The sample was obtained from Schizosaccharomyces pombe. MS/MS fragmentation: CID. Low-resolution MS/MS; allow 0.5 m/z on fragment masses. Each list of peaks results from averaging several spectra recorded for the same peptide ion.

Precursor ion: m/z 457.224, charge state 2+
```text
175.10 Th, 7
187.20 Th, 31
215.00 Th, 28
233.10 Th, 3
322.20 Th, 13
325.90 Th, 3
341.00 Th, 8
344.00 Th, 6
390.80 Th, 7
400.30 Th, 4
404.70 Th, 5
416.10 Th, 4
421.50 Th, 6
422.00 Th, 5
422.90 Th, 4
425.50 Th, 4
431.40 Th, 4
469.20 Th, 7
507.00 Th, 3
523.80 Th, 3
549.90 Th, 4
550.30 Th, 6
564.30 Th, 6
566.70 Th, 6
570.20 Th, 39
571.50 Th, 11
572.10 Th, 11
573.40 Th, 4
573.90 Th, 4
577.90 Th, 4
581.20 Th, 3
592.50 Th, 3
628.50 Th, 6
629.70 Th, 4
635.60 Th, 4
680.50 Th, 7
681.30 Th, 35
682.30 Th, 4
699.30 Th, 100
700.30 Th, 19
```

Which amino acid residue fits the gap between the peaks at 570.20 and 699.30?
Observed difference: 129.10. Matching residue: glutamate (E). Residue mass: 129.04.

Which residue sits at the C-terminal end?
Arginine, symbol R.

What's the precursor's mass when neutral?
912.433 Da, calculated as (m/z − 1.00728) × 2.

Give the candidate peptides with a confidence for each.
DVETFFR (very strong)

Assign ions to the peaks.
y1 (175.10); a2 (187.20); b2 (215.00); y2 (322.20); b3 (344.00); y3 (469.20); y4 (570.20); y5 (699.30); y5 isotope (700.30)